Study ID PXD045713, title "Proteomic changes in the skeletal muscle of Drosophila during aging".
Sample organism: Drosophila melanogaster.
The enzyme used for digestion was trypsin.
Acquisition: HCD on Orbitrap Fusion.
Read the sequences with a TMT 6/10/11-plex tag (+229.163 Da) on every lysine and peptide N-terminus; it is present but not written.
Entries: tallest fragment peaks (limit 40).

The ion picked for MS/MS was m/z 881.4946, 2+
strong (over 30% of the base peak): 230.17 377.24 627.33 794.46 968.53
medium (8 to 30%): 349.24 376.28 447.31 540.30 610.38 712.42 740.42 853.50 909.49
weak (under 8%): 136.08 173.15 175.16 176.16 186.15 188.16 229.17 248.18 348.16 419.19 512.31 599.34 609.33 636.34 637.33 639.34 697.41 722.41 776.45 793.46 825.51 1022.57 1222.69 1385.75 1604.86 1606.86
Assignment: FYSLLDPSYAK
Certainty: confident, 99%
PTMs: only the fixed ones
Matched intensity: 93%
Cleavages seen: 10 of 10
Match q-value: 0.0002
Fragment ions: 136.08 Y immonium, 230.17 whole tag, 348.16 int PSY, 349.24 a1, 376.28 y1, 377.24 b1, 419.19 int PSYA, 447.31 y2, 512.31 a2, 540.30 b2, 599.34 a3, 609.33 b3-H2O, 610.38 y3, 627.33 b3, 697.41 y4, 712.42 a4, 722.41 b4-H2O, 740.42 b4, 776.45 y5-H2O, 794.46 y5, 825.51 a5, 853.50 b5, 909.49 y6, 968.53 b6, 1022.57 y7, 1222.69 y9, 1385.75 y10